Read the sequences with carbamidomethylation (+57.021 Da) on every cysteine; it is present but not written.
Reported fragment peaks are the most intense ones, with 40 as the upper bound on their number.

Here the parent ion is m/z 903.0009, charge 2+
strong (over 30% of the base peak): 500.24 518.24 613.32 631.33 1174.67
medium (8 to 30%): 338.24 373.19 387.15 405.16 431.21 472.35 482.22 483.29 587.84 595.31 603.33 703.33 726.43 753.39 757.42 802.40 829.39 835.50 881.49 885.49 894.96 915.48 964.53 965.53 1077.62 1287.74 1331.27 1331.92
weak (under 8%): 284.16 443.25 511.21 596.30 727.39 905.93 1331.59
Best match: ISTSELPIEFTDVIIK (0.90)
Error: +0.1 ppm | Matched intensity: 65% | Bond coverage: 6 of 15 | From protein: Mediator of RNA polymerase II transcription subunit 14 (XAT740_LOCUS7901, A0A813ZG33) | Observed mass: 1803.987 Da | Residues the ladder does not order: I1-E5, F10-D12, V13-K16
Peak assignments:
ion	m/z
b3-H2O	284.16
int STSE	405.16
int TSEL	431.21
y4	472.35
b5-H2O	500.24
b5	518.24
y10(2+)	587.84
a6	603.33
b6-H2O	613.32
b6	631.33
int PIEFTD	703.33
y7	835.50
y8	964.53
y8 13C	965.53
y9	1077.62
y10	1174.67
y11	1287.74

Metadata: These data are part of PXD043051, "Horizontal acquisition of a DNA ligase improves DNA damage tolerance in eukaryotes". Species: Adineta vaga. Sample details: material: whole animal soluble protein extract. The protease here was trypsin. Run on timsTOF Pro.